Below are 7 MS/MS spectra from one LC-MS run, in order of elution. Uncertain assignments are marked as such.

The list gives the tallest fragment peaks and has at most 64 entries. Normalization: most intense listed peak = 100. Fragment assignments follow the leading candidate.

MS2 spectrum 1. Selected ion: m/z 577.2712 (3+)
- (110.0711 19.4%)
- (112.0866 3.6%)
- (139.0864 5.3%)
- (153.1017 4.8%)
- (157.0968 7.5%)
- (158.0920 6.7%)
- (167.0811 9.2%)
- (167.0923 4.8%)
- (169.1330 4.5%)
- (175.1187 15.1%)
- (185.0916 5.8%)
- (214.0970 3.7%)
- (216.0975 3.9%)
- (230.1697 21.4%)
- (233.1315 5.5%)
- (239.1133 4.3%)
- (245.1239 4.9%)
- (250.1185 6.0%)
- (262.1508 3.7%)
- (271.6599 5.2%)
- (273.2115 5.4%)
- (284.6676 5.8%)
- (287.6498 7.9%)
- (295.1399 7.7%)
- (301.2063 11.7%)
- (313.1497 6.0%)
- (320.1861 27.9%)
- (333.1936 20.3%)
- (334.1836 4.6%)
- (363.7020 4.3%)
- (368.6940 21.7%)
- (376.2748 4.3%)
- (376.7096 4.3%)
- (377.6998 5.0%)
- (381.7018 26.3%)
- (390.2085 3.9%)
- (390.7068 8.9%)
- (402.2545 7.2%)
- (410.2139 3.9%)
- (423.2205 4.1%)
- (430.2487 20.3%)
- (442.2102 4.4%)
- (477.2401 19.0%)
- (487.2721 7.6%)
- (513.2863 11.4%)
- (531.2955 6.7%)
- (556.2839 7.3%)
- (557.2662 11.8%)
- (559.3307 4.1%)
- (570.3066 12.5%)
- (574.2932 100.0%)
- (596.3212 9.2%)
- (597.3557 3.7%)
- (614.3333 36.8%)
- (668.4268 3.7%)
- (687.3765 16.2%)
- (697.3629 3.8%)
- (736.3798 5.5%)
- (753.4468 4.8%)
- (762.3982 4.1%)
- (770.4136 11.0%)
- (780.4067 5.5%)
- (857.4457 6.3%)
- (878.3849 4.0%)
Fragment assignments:
mz,ion
175.1187,y1 +R
262.1508,y2 +S
390.2085,y3 +Q
477.2401,y4 +S
574.2932,y5 +P
287.6498,y5++
687.3765,y6 +I
301.2063,b1 +[TMT6plex]-A
430.2487,b2 +E
531.2955,b3 +T
158.0920,y1-NH3
245.1239,y2-NH3
556.2839,y5-H2O
557.2662,y5-NH3
770.4136,y7-CH4SO
857.4457,y8-CH4SO
513.2863,b3-H2O
614.3333,b4-H3PO4
878.3849,b6-H2O
273.2115,a1
402.2545,a2
157.0968,internal PS-CO
167.0811,internal PS-H2O
185.0916,internal PS
216.0975,internal SQ
295.1399,internal PSQ-H2O
313.1497,internal PSQ
112.0866,immonium R-NH3
230.1697,cleaved tag
Interpretation: [TMT6plex]-AETT[Phospho]PSM[Oxidation]IPSQSR
ID confidence: 90%
Alternative assignments: [TMT6plex]-AETTPS[Phospho]M[Oxidation]IPSQSR (confidence 5%)
These differ only in where the modification sits.
Formula: C65[13C]4H118N18[15N]O28PS | Calculated mass: 1728.7957 Da | Precursor error: -2.2 ppm | Bonds covered: 9 of 12 | Protein: CXADR-like membrane protein (CLMP, Q9H6B4) | Species: Homo sapiens | Precursor neutral mass: 1728.792 Da | Order taken from the database: T4-M7

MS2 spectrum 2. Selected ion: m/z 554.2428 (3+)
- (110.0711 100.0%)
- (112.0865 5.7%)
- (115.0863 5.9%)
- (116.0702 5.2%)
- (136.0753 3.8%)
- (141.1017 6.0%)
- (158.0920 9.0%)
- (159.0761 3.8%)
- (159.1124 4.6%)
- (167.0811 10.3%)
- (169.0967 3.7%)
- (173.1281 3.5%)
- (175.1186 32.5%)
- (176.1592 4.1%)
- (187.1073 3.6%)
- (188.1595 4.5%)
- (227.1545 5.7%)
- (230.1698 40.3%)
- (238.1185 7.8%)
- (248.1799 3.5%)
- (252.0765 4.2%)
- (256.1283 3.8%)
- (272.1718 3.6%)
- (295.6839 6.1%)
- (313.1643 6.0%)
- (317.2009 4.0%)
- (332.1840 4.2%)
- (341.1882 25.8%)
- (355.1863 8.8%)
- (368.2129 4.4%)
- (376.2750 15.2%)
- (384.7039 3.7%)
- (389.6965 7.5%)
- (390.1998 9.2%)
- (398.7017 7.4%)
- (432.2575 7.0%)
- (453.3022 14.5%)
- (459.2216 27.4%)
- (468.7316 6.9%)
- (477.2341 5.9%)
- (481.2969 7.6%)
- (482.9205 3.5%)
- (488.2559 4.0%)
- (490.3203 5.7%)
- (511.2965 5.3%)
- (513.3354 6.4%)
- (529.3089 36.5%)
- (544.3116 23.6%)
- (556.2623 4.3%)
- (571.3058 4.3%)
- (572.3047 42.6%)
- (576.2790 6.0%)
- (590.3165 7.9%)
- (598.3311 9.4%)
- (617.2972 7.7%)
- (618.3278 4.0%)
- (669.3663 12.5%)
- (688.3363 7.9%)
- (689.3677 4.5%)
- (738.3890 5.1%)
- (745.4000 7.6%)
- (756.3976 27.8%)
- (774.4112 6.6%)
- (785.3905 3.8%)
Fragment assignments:
mz,ion
175.1186,y1 +R
432.2575,y4 +ASV
529.3089,y5 +P
390.1998,b1 +[TMT6plex]-C[Carbamidomethyl]
158.0920,y1-NH3
511.2965,y5-H2O
598.3311,y6-H3PO4
669.3663,y7-H3PO4
756.3976,y8-H3PO4
459.2216,b2-H3PO4
572.3047,b3-H3PO4
355.1863,b4-H3PO4++
398.7017,b5-H3PO4++
141.1017,internal PA-CO
159.0761,internal SA
159.1124,internal SV-CO
169.0967,internal PA
187.1073,internal SV
238.1185,internal PAS-H2O
256.1283,internal PAS
110.0711,immonium H
112.0865,immonium R-NH3
230.1698,cleaved tag
Interpretation: [TMT6plex]-C[Carbamidomethyl]S[Phospho]LHSAS[Phospho]PASVR
ID confidence: 95%
Alternative assignments: nothing close
Formula: C59[13C]4H108N19[15N]O26P2S | Calculated mass: 1659.7044 Da | Precursor error: +1.3 ppm | Bonds covered: 4 of 11 | Protein: NHS-like protein 3 (NHSL3, Q9P206) | Species: Homo sapiens | Precursor neutral mass: 1659.707 Da | Order taken from the database: S2-S7, A9-V11

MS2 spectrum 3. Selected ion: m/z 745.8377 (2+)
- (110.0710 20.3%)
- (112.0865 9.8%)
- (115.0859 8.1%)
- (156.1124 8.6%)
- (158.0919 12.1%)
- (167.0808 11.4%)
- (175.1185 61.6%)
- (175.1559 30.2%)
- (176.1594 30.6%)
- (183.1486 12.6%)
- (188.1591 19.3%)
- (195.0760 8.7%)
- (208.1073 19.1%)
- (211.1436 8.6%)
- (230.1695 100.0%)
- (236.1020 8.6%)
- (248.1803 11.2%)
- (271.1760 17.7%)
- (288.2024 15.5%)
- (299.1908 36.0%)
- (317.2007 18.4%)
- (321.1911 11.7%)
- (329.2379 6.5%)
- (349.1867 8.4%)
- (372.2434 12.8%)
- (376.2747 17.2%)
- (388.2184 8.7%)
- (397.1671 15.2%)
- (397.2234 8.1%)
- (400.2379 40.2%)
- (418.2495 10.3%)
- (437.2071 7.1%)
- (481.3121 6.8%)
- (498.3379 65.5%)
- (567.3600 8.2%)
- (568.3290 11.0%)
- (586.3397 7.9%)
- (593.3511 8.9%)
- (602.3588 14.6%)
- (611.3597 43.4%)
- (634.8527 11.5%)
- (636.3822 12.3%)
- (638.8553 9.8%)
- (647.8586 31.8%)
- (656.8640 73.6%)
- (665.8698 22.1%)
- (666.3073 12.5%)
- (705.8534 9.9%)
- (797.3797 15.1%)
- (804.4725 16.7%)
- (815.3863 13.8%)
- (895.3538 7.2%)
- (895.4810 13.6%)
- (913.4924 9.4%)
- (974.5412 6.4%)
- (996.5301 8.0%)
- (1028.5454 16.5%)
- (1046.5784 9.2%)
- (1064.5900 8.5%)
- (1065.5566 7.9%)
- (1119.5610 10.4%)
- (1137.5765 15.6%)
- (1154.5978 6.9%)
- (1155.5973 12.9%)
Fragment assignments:
mz,ion
175.1185,y1 +R
288.2024,y2 +L
498.3379,y4 +PI
397.1671,b1 +[TMT6plex]-S[Phospho]
666.3073,b4 +TPA
158.0919,y1-NH3
271.1760,y2-NH3
481.3121,y4-NH3
567.3600,y5-H3PO4
895.4810,y8-H3PO4
996.5301,y9-H3PO4
400.2379,b2-H3PO4
568.3290,b4-H3PO4
895.3538,b6-H3PO4
112.0865,immonium R-NH3
230.1695,cleaved tag
Interpretation: [TMT6plex]-S[Phospho]TPAC[Carbamidomethyl]S[Phospho]PILR
ID confidence: 90%
Alternative assignments: [TMT6plex]-ST[Phospho]PAC[Carbamidomethyl]S[Phospho]PILR (confidence 5%)
These differ only in where the modification sits.
Formula: C54[13C]4H102N15[15N]O23P2S | Calculated mass: 1489.6604 Da | Precursor error: +0.3 ppm | Bonds covered: 5 of 9 | Protein: Protein Aster-B (GRAMD1B, Q3KR37) | Species: Homo sapiens | Precursor neutral mass: 1489.661 Da | Order taken from the database: T2-A4, C5-S6, P7-I8

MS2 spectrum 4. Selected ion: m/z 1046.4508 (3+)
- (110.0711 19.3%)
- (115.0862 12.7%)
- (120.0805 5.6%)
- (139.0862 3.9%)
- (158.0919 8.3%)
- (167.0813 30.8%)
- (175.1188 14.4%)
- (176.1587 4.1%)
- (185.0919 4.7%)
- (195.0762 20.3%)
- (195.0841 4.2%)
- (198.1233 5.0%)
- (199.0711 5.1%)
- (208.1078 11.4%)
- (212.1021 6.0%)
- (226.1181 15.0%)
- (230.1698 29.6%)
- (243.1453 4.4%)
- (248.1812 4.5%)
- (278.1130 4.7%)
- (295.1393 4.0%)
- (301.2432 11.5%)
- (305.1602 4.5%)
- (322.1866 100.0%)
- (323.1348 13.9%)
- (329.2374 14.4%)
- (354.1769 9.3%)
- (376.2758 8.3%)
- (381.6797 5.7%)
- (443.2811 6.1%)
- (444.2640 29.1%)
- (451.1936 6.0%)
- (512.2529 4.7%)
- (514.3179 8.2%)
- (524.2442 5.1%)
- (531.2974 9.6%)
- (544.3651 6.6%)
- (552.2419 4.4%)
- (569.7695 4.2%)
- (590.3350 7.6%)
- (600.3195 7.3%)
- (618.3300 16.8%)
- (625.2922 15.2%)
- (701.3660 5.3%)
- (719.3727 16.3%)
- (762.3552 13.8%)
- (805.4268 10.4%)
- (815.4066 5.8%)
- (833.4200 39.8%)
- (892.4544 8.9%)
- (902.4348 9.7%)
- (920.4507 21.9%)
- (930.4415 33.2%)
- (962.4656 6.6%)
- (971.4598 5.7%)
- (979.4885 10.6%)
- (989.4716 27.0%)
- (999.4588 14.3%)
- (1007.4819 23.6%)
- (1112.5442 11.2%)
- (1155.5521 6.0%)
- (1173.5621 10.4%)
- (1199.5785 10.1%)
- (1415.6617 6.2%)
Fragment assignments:
mz,ion
175.1188,y1 +R
322.1866,y2 +F
524.2442,y4 +SD
625.2922,y5 +T
762.3552,y6 +H
381.6797,y6++
930.4415,y8 +PA
329.2374,b1 +[TMT6plex]-V
444.2640,b2 +D
531.2974,b3 +S
618.3300,b4 +S
719.3727,b5 +T
833.4200,b6 +N
920.4507,b7 +S
1007.4819,b8 +S
158.0919,y1-NH3
305.1602,y2-NH3
999.4588,y9-H3PO4
1112.5442,y10-H3PO4
1199.5785,y11-H3PO4
1415.6617,y13-H3PO4
600.3195,b4-H2O
701.3660,b5-H2O
815.4066,b6-H2O
902.4348,b7-H2O
989.4716,b8-H2O
1173.5621,b10-H3PO4
301.2432,a1
590.3350,a4
805.4268,a6
892.4544,a7
979.4885,a8
167.0813,internal SP-H2O
185.0919,internal SP
198.1233,internal PQ-CO
226.1181,internal PQ
354.1769,internal PQQ
110.0711,immonium H
120.0805,immonium F
230.1698,cleaved tag
Interpretation: [TMT6plex]-VDSSTNSSPS[Phospho]PQQSESLS[Phospho]PAHTSDFR
ID confidence: 90%
Alternative assignments: [TMT6plex]-VDSSTNSSPSPQQS[Phospho]ESLS[Phospho]PAHTSDFR (confidence 5%)
These differ only in where the modification sits.
Formula: C120[13C]4H196N35[15N]O55P2 | Calculated mass: 3136.3227 Da | Precursor error: +2.5 ppm | Bonds covered: 14 of 25 | Protein: B-cell CLL/lymphoma 7 protein family member B (BCL7B, Q9BQE9) | Species: Homo sapiens | Precursor neutral mass: 3136.331 Da | Order taken from the database: P9-S18, P19-A20, S23-D24

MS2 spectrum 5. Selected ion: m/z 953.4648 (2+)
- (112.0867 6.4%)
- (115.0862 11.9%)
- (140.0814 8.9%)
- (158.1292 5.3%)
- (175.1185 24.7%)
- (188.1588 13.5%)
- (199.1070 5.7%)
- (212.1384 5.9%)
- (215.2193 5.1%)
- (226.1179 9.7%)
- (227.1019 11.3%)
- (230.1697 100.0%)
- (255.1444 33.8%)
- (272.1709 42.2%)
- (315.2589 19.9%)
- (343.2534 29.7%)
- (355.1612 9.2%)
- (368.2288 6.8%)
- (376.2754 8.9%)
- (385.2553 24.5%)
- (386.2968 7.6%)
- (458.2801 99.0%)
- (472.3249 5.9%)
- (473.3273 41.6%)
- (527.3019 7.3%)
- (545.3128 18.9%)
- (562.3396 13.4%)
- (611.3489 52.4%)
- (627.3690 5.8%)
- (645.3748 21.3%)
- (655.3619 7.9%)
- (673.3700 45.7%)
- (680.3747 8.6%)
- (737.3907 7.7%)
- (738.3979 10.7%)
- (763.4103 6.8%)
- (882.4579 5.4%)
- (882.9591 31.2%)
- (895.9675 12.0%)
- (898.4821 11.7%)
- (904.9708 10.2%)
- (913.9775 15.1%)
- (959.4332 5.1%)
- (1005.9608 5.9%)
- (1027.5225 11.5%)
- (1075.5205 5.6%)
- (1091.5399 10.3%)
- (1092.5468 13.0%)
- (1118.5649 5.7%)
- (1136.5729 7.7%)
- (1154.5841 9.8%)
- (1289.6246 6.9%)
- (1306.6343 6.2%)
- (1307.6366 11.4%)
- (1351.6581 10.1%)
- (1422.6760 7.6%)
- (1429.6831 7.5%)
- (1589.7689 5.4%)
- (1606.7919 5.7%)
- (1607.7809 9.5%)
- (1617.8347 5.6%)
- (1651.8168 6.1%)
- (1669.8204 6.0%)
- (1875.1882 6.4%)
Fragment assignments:
mz,ion
175.1185,y1 +R
272.1709,y2 +P
385.2553,y3 +L
611.3489,y5 +PE
343.2534,b1 +[TMT6plex]-L
458.2801,b2 +D
545.3128,b3 +S
673.3700,b4 +Q
898.4821,b6 +PQ
1027.5225,b7 +E
255.1444,y2-NH3
368.2288,y3-NH3
680.3747,y6-H3PO4
527.3019,b3-H2O
655.3619,b4-H2O
315.2589,a1
645.3748,a4
199.1070,internal PE-CO
226.1179,internal QP
227.1019,internal PE
355.1612,internal PQE
112.0867,immonium R-NH3
230.1697,cleaved tag
Interpretation: [TMT6plex]-LDSQPQETS[Phospho]PELPR
ID confidence: 95%
Alternative assignments: nothing close
Formula: C75[13C]4H130N20[15N]O31P | Calculated mass: 1904.9084 Da | Precursor error: +3.5 ppm | Bonds covered: 10 of 13 | Protein: TRAF-type zinc finger domain-containing protein 1 (TRAFD1, O14545) | Species: Homo sapiens | Precursor neutral mass: 1904.915 Da | Order taken from the database: P5-Q6, T8-S9, P10-E11

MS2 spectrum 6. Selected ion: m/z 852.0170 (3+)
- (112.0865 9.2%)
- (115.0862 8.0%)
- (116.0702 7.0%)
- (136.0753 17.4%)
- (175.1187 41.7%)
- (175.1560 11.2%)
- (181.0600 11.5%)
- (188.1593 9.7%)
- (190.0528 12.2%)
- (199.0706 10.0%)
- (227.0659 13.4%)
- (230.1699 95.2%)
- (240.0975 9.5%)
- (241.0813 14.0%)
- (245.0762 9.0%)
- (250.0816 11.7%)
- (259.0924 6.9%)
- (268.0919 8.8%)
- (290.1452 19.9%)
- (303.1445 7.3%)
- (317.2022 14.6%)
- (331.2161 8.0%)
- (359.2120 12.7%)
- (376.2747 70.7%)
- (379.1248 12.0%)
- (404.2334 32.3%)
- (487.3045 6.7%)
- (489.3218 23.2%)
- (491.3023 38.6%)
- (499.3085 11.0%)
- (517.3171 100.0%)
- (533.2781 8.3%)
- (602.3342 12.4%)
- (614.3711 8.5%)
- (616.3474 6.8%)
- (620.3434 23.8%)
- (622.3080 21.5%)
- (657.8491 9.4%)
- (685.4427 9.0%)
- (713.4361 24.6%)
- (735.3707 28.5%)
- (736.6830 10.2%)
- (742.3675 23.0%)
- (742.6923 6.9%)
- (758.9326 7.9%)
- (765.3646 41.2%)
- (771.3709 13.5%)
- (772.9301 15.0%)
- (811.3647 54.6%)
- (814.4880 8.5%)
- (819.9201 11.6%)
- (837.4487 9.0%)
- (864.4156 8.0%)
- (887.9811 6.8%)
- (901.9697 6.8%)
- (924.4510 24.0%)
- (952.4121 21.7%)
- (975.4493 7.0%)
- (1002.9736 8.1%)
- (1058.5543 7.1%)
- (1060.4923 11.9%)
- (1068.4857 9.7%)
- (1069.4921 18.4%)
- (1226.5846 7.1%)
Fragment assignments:
mz,ion
175.1187,y1 +R
290.1452,y2 +D
359.2120,b1 +[TMT6plex]-E
533.2781,b3 +SS
811.3647,b5 +YD
924.4510,b6 +I
622.3080,b8++ +YR
1069.4921,b7-H2O
1226.5846,b8-NH3
331.2161,a1
112.0865,immonium R-NH3
136.0753,immonium Y
230.1699,cleaved tag
Interpretation: [TMT6plex]-ESSYDIYRVPS[Phospho]SQS[Phospho]M[Oxidation]EDR
ID confidence: 35%
Alternative assignments: [TMT6plex]-ESSYDIYRVPSS[Phospho]QS[Phospho]M[Oxidation]EDR (confidence 30%); [TMT6plex]-ESSYDIYRVPS[Phospho]S[Phospho]QSM[Oxidation]EDR (confidence 25%)
These differ only in where the modification sits.
Protein: Tight junction protein ZO-3 (TJP3, O95049) | Species: Homo sapiens | Precursor neutral mass: 2553.029 Da

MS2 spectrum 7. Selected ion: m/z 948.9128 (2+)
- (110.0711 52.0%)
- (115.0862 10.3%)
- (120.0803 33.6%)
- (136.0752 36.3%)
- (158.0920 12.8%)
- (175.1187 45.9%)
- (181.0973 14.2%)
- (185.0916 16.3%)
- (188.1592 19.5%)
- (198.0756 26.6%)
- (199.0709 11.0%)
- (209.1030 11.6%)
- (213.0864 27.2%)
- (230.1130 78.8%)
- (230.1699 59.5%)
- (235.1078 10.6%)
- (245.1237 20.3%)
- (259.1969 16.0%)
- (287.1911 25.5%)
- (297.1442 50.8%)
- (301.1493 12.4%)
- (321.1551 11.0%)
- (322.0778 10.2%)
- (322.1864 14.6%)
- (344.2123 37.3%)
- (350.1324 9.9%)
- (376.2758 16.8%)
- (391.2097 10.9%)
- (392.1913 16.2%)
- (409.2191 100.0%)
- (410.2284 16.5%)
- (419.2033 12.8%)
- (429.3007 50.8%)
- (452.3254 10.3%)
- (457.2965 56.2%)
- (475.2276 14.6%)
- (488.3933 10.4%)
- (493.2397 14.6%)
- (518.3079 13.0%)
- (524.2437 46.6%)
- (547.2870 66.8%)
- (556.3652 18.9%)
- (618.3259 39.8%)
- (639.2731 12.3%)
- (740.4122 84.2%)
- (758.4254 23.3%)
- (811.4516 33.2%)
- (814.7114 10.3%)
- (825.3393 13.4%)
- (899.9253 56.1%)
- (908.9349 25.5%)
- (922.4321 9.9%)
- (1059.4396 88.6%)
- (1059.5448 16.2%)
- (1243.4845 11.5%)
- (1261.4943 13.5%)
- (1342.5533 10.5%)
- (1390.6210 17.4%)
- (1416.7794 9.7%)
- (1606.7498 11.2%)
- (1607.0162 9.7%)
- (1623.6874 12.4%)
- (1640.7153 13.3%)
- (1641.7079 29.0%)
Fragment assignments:
mz,ion
175.1187,y1 +R
409.2191,y3 +FS
524.2437,y4 +D
639.2731,y5 +D
825.3393,y7 +GE
1059.4396,y9 +AY
287.1911,b1 +[TMT6plex]-G
344.2123,b2 +G
457.2965,b3 +L
556.3652,b4 +V
158.0920,y1-NH3
245.1237,y2-NH3
391.2097,y3-H2O
392.1913,y3-NH3
1243.4845,y11-H3PO4
1342.5533,y12-H3PO4
740.4122,b6-H3PO4
811.4516,b7-H3PO4
1390.6210,b12-H3PO4
259.1969,a1
429.3007,a3
899.9253,p-H3PO4++
235.1078,internal AY
350.1324,internal DAY
120.0803,immonium F
136.0752,immonium Y
230.1699,cleaved tag
Interpretation: [TMT6plex]-GGLVS[Phospho]DAYGEDDFSR
ID confidence: 99%
Alternative assignments: nothing close
Formula: C75[13C]4H119N19[15N]O32P | Calculated mass: 1895.8141 Da | Precursor error: -1.6 ppm | Bonds covered: 10 of 14 | Protein: SAP30-binding protein (SAP30BP, Q9UHR5) | Species: Homo sapiens | Precursor neutral mass: 1895.811 Da | Order taken from the database: S5-D6, A7-Y8, G9-E10, F13-S14

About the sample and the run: The sample originates from Homo sapiens. Recorded for this sample: material: biliary tract cancer cells; strain: KKU-100; time: 30 min; extract: Fe(III)-IMAC phosphopeptide enrichment. The digestion used trypsin. Which instrument? Q Exactive.